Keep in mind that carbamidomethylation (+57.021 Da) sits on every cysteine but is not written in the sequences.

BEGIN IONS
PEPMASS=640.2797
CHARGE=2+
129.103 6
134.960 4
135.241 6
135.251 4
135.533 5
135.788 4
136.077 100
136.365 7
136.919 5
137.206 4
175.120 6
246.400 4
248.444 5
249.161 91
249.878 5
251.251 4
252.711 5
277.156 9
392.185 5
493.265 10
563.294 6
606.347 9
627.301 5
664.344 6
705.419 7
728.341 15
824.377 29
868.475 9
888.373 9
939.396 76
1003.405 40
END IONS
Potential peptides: {"YIDCTGM[+15.9949]TFR": "99%"}
Molecular formula: C54H82N14O18S2
Precursor mass error: +5.9 ppm
Share of listed intensity explained: 64%
Backbone bonds with an ion: 5 of 9
Measured neutral mass: 1278.545 Da
Residues whose order the peaks leave open: Y1-I2, G6-F9
Peak identities:
136.077 → imm(Y)
175.120 → y1
249.161 → a2
277.156 → b2
392.185 → b3
563.294 → y5-CH4SO
627.301 → y5
664.344 → y6-CH4SO
728.341 → y6
824.377 → y7-CH4SO
888.373 → y7
1003.405 → y8

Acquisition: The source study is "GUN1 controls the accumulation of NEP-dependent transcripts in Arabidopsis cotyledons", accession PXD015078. Sample organism: Arabidopsis thaliana. Experimental condition: strain: Col-0; genotype: wild type; material: seedlings (cotyledons); treatment: lincomycin; time: 6 days after sowing; extract: soluble protein fraction. Digestion of the proteins employed trypsin. Mass spectrometer: Q Exactive.